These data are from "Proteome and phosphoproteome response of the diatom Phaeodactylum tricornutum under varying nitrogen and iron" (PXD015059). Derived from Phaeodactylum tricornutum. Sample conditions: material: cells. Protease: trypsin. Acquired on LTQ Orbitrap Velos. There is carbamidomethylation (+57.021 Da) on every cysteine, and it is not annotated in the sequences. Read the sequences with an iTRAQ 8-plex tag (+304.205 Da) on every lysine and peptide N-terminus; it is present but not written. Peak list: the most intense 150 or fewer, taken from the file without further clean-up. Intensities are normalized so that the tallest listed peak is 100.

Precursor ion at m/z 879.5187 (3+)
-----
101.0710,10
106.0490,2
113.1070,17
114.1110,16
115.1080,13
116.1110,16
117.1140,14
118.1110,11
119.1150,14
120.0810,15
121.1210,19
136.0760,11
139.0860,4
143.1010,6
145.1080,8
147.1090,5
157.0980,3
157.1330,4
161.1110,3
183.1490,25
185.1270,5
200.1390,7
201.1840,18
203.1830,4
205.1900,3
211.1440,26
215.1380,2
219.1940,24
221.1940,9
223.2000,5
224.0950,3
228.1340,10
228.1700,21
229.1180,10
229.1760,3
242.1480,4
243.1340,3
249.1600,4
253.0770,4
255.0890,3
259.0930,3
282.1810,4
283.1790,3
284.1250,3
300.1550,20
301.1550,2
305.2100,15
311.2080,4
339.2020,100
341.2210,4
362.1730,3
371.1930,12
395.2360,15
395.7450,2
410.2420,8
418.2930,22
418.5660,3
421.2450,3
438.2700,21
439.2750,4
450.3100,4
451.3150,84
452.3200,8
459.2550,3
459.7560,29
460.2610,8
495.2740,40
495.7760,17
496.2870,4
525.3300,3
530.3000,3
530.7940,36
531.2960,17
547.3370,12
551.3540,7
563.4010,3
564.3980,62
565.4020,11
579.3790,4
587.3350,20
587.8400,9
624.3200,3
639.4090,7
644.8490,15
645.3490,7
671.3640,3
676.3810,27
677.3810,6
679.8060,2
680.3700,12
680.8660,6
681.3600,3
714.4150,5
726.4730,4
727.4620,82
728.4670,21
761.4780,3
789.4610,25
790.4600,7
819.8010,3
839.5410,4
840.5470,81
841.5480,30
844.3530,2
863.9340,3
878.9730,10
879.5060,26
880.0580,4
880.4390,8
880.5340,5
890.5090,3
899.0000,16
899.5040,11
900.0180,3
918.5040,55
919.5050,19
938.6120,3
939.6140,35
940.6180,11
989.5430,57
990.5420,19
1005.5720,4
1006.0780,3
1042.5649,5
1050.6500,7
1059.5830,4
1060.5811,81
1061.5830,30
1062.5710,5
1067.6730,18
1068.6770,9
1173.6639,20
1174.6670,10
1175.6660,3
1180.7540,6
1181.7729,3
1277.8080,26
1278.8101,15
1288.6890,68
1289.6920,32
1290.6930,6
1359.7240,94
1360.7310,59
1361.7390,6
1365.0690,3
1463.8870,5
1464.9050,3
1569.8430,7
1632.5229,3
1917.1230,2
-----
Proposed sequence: LQ(deam)ELEAALDAPLQVLYLK (prob. 99%)
PTMs: deamidation on Q2
Chemical formula: C108[13C]14H202N26[15N]2O35
Precursor error: +1.7 ppm
Bonds covered: 17 of 17
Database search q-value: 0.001
Source protein: Uncharacterized protein (PTTT1_LOCUS23525, A0A8J9X434)
Species: Phaeodactylum tricornutum
Measured neutral mass: 2635.534 Da
Matched peaks: 101.0710 imm. Q, 113.1070 reporter ion, 114.1110 reporter ion, 115.1080 reporter ion, 116.1110 reporter ion, 117.1140 reporter ion, 118.1110 reporter ion, 119.1150 reporter ion, 121.1210 reporter ion, 136.0760 imm. Y, 157.1330 internal AL-CO, 183.1490 internal PL-CO, 185.1270 internal AL, 200.1390 internal QV-CO, 211.1440 internal PL, 215.1380 internal EL-CO, 228.1340 internal QV, 229.1180 internal LD, 242.1480 internal LQ, 243.1340 internal EL, 259.0930 internal Q(deam)E, 282.1810 internal APL, 284.1250 internal DAP, 300.1550 internal ALD, 301.1550 internal ALD M+1, 305.2100 tag ion, 339.2020 internal PLQ, 371.1930 internal AALD, 418.2930 b1, 438.2700 internal PLQV, 439.2750 internal PLQV M+1, 451.3150 y1, 452.3200 y1 M+1, 547.3370 b2, 551.3540 internal PLQVL, 564.3980 y2, 565.4020 y2 M+1, 639.4090 y8^2, 676.3810 b3, 677.3810 b3 M+1, 714.4150 internal PLQVLY, 727.4620 y3, 728.4670 y3 M+1, 789.4610 b4, 790.4600 b4 M+1, 840.5470 y4, 841.5480 y4 M+1, 890.5090 a5, 918.5040 b5, 919.5050 b5 M+1, 939.6140 y5, 940.6180 y5 M+1, 989.5430 b6, 990.5420 b6 M+1, 1042.5649 b7-H2O, 1050.6500 y6-NH3, 1060.5811 b7, 1061.5830 b7 M+1, 1067.6730 y6, 1068.6770 y6 M+1, 1173.6639 b8, 1174.6670 b8 M+1, 1175.6660 b8 M+2, 1180.7540 y7, 1277.8080 y8, 1278.8101 y8 M+1, 1288.6890 b9, 1289.6920 b9 M+1, 1290.6930 b9 M+2, 1359.7240 b10, 1360.7310 b10 M+1, 1361.7390 b10 M+2